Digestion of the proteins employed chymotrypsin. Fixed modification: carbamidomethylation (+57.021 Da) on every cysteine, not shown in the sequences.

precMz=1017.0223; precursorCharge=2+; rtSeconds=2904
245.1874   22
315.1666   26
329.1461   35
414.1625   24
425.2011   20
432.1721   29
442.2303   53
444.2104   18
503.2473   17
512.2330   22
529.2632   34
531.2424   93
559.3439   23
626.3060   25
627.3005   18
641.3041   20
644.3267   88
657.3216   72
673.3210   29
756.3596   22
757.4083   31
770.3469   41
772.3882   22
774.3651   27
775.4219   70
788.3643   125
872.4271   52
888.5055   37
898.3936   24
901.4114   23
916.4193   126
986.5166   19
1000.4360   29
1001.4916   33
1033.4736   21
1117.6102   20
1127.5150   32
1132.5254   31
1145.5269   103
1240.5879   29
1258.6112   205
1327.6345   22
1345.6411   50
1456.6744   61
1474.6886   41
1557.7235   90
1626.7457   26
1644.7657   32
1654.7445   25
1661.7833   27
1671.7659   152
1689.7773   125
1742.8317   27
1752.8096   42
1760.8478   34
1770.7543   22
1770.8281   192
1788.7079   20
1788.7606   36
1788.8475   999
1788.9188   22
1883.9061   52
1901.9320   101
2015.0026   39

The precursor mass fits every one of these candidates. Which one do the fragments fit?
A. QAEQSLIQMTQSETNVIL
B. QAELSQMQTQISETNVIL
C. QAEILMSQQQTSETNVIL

Pick B, QAELSQMQTQISETNVIL. Looking at matched b and y ions, we get 11 for A, 18 for B and 11 for C.

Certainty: 0.99
Peaks accounted for: 1788.8475 -> b16+; 1258.6112 -> b11+; 1770.8281 -> b16-H2O+; 1671.7659 -> b15-H2O+; 916.4193 -> b8+; 788.3643 -> b7+; 1689.7773 -> b15+; 1145.5269 -> b10+; 1901.9320 -> b17+; 1557.7235 -> b14-H2O+; 657.3216 -> b6+; 775.4219 -> y7+; 1456.6744 -> b13-H2O+; 442.2303 -> b4+; 1883.9061 -> b17-H2O+; 1345.6411 -> b12+; 1474.6886 -> b13+; 770.3469 -> b7-H2O+; 888.5055 -> y8+; 329.1461 -> b3+; 529.2632 -> b5+; 1760.8478 -> a16+; 1127.5150 -> b10-H2O+; 757.4083 -> y7-H2O+; 432.1721 -> int. SETN; 1000.4360 -> b9-NH3+; 1661.7833 -> a15+; 315.1666 -> int. TNV; 559.3439 -> y5+; 512.2330 -> b5-NH3+; 245.1874 -> y2+; 1327.6345 -> b12-H2O+; 425.2011 -> b4-NH3+; 1117.6102 -> y10+; 444.2104 -> int. ETNV